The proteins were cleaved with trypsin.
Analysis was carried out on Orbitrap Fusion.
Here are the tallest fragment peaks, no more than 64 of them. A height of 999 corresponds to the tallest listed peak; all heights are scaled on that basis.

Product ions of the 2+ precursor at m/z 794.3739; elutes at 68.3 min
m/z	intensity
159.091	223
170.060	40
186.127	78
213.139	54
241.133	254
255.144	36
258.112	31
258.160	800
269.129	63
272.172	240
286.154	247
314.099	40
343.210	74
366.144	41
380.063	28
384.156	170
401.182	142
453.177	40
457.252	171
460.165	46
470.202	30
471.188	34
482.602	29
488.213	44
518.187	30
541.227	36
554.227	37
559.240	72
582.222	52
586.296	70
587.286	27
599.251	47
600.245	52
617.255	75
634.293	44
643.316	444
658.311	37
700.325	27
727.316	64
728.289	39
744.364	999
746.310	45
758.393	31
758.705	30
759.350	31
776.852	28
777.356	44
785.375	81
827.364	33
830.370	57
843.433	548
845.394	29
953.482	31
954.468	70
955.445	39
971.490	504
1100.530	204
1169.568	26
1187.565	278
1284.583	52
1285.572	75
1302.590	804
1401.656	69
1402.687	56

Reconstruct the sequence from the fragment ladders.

Charge 2+ and m/z 794.3739 put the neutral mass of the precursor at 1586.733 Da.

y ladder, read from the C-terminal end, beginning with water plus a proton (19.018):
y2 272.172: +253.154 = a gap (could be P + R, in either order)
y3 343.210: +71.038 = A
y4 457.252: +114.042 = N
y5 586.296: +129.044 = E
y6 643.316: +57.020 = G
y7 744.364: +101.048 = T
y8 843.433: +99.069 = V
y9 971.490: +128.057 = Q
y10 1100.530: +129.040 = E
y11 1187.565: +87.035 = S
y12 1302.590: +115.025 = D
y13 1401.656: +99.066 = V
The last y ion falls 186.08 short of MH+, which corresponds to W

b ladder (N-terminus first), start = proton (1.007):
b2 286.154: +285.147 = a gap (could be E + R, or V + W, in either order)
b3 401.182: +115.028 = D
b4 488.213: +87.031 = S
b5 617.255: +129.042 = E

Reading, N- to C-terminus: WVDSEQVTGENA{253.154} (unresolved stretches are given as masses).

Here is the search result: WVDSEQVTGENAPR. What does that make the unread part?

253.154 = PR (calculated 253.154)
Calculated mass 1586.732 Da; observed 1586.733 Da.

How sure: secure
Fragment annotation: 744.364 [y7+]; 1302.590 [y12+]; 258.160 [a2+]; 843.433 [y8+]; 971.490 [y9+]; 643.316 [y6+]; 1187.565 [y11+]; 286.154 [b2+]; 272.172 [y2+]; 159.091 [Imm-W]; 1100.530 [y10+]; 457.252 [y4+]; 401.182 [b3+]; 785.375 [precursor-H2O++]; 617.255 [b5+]; 1285.572 [y12-NH3+]; 343.210 [y3+]; 586.296 [y5+]; 954.468 [y9-NH3+]; 1401.656 [y13+]; 1284.583 [y12-H2O+]; 599.251 [b5-H2O+]; 460.165 [internal DSEQ]; 488.213 [b4+]; 728.289 [b6-NH3+]; 255.144 [y2-NH3+]; 827.364 [b7-NH3+]; 953.482 [y9-H2O+]; 470.202 [b4-H2O+]